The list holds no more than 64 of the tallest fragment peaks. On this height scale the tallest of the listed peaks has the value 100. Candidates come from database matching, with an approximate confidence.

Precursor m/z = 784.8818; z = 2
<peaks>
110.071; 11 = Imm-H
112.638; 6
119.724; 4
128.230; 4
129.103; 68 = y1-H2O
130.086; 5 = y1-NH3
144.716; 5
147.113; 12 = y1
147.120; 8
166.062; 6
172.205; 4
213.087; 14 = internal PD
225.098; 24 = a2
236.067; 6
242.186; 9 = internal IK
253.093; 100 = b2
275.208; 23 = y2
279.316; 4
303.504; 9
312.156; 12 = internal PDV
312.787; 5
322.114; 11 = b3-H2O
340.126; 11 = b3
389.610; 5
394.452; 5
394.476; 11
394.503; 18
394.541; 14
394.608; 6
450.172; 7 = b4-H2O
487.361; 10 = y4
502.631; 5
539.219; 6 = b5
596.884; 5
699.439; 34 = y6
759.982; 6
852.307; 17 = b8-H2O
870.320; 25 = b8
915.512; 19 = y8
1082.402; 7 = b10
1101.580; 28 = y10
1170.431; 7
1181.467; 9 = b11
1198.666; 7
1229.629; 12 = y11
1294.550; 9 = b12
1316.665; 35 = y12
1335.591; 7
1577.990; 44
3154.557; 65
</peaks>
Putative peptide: DHSQADSEPDVIKK, probability 99%
Formula: C65H105N19O26
Theoretical neutral mass: 1567.7478 Da
Error: +0.8 ppm
Explained intensity: 66%
Neutral mass: 1567.749 Da
Residues the ladder does not order: D1-H2, S7-E8, P9-D10

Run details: The sample was taken from Schistosoma mansoni. The sample: material: esophageal fragment; time: adult, 45 days after mouse infection. Peptides were produced with trypsin as the protease.